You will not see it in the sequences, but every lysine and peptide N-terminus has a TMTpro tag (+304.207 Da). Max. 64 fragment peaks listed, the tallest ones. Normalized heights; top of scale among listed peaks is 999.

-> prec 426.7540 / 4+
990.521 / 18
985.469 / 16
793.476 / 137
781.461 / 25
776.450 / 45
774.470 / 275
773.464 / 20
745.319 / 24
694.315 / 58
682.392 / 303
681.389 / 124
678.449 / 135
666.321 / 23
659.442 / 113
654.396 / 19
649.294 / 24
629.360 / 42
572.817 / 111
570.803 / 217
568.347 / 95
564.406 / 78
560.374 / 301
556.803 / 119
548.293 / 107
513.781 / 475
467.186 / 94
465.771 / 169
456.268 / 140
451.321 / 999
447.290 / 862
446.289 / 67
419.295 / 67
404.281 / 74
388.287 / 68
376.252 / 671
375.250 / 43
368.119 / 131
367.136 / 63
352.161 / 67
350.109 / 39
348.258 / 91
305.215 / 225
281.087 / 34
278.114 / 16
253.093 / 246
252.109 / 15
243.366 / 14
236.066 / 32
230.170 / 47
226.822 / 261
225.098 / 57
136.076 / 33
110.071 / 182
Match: AALVDHDNIK
ID confidence: 99%
Other candidates: none
Modifications: only the fixed ones
Chemical formula: C63[13C]14H128N16[15N]4O22
Calculated mass: 1702.9863 Da
Precursor mass error: +0.3 ppm
Intensity explained: 78%
Backbone bonds with an ion: 9 of 9
Residues whose order the peaks leave open: none
Explained peaks:
y1 451.321
y2 564.406
y3 678.449
y4 793.476
y5²⁺ 465.771
y7²⁺ 572.817
y8²⁺ 629.360
b1 376.252
b2 447.290
b3 560.374
b4 659.442
b5 774.470
b6²⁺ 456.268
b7²⁺ 513.781
b8²⁺ 570.803
y4-NH3 776.450
a1 348.258
a2 419.295
int. DH-CO 225.098
int. DH 253.093
int. VDH 352.161
int. HDN 367.136
int. DHD 368.119
int. VDHD 467.186
H immonium 110.071
whole tag 305.215

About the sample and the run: Proteolytic enzyme: trypsin. The instrument used was Orbitrap Fusion Lumos.